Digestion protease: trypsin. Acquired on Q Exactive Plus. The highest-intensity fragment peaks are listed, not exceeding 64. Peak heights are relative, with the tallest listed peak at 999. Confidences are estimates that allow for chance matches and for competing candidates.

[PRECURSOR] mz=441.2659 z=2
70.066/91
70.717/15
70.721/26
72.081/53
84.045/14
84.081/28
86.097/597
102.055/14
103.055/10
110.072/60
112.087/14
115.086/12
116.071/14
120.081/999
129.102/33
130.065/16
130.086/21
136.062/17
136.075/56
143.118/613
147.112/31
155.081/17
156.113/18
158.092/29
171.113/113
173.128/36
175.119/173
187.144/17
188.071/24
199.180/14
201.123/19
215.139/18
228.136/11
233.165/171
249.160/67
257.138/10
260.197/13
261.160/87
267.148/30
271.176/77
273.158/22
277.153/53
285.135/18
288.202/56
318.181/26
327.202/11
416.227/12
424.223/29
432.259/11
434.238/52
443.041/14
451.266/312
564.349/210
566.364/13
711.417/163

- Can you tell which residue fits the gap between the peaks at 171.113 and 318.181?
  The difference is 147.068, which corresponds to phenylalanine (F), residue mass 147.068.

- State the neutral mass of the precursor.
  That works out to 880.517 Da: (m/z − 1.00728) × 2.

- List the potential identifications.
    GLFLYIR | 0.98

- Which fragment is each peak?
  175.119 [y1] | 288.202 [y2] | 451.266 [y3] | 564.349 [y4] | 711.417 [y5] | 171.113 [b2] | 318.181 [b3] | 158.092 [y1-NH3] | 271.176 [y2-NH3] | 434.238 [y3-NH3] | 143.118 [a2] | 432.259 [precursor-H2O²⁺] | 233.165 [int. LF-CO] | 249.160 [int. LY-CO] | 261.160 [int. LF] | 277.153 [int. LY] | 424.223 [int. FLY] | 86.097 [imm. L/I] | 112.087 [imm. R-NH3] | 120.081 [imm. F] | 136.075 [imm. Y]

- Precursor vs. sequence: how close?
  The calculated m/z equals 441.2658; accordingly, the error equals +0.2 ppm.

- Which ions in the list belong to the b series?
  b2 and b3.

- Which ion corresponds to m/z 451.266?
  m/z 451.266 is y3: the last 3 residues (YIR), charge 1+.

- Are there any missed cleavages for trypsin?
  No.